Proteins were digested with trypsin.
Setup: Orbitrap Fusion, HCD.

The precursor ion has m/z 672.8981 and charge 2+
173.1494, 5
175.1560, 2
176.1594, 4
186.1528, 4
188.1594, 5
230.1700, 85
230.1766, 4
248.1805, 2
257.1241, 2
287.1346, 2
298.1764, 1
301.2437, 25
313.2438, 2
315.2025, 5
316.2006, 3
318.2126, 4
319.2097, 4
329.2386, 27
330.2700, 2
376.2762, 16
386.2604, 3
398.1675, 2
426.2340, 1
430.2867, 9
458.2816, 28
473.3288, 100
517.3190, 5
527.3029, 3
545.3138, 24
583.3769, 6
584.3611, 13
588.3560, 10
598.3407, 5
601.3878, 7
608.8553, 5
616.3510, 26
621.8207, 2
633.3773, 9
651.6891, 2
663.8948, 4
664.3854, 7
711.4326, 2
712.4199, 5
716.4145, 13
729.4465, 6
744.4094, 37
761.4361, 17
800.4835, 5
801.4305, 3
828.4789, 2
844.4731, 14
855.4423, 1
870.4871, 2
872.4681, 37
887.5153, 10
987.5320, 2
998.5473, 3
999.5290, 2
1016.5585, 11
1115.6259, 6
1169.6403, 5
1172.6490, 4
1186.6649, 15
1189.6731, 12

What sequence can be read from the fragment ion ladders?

The precursor sits at m/z 672.8981 with charge 2+, so the neutral mass is 1343.782 Da.

y fragments, read from the C-terminus, starting with one water and one proton (19.018):
y1 376.2762: +357.2584 = K(+229.16)
y2 473.3288: +97.0526 = P
y3 601.3878: +128.0590 = Q
y4 729.4465: +128.0587 = Q
y5 800.4835: +71.0370 = A
y6 887.5153: +87.0318 = S
y7 1016.5585: +129.0432 = E
Last y ion to whole peptide (MH+): 328.23 = V with the terminal +229.16

b series read N-terminus first; origin at a proton (1.007):
b1 329.2386: +328.2313 = V with the terminal +229.16
b2 458.2816: +129.0430 = E
b3 545.3138: +87.0322 = S
b4 616.3510: +71.0372 = A
b5 744.4094: +128.0584 = Q
b6 872.4681: +128.0587 = Q
Step from the final b ion to the whole peptide (MH+ - H2O): 454.31 = maybe K(+229.16) + P; order not shown

The peptide (tmt)-VESAQQPK(tmt) is the match, with a theoretical mass of 1343.781 Da.

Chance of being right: 99%
Peaks accounted for: 230.1700 is whole tag, 257.1241 is internal-QQ, 287.1346 is internal-SAQ, 301.2437 is a1, 329.2386 is b1, 376.2762 is y1, 430.2867 is a2, 458.2816 is b2, 473.3288 is y2, 517.3190 is a3, 527.3029 is b3-18, 545.3138 is b3, 583.3769 is y3-18, 584.3611 is y3-17, 588.3560 is a4, 598.3407 is b4-18, 601.3878 is y3, 616.3510 is b4, 663.8948 is p-18^2+, 664.3854 is p-17^2+, 711.4326 is y4-18, 712.4199 is y4-17, 716.4145 is a5, 729.4465 is y4, 744.4094 is b5, 800.4835 is y5, 844.4731 is a6, 855.4423 is b6-17, 870.4871 is y6-17, 872.4681 is b6, 887.5153 is y6, 998.5473 is y7-18, 999.5290 is y7-17, 1016.5585 is y7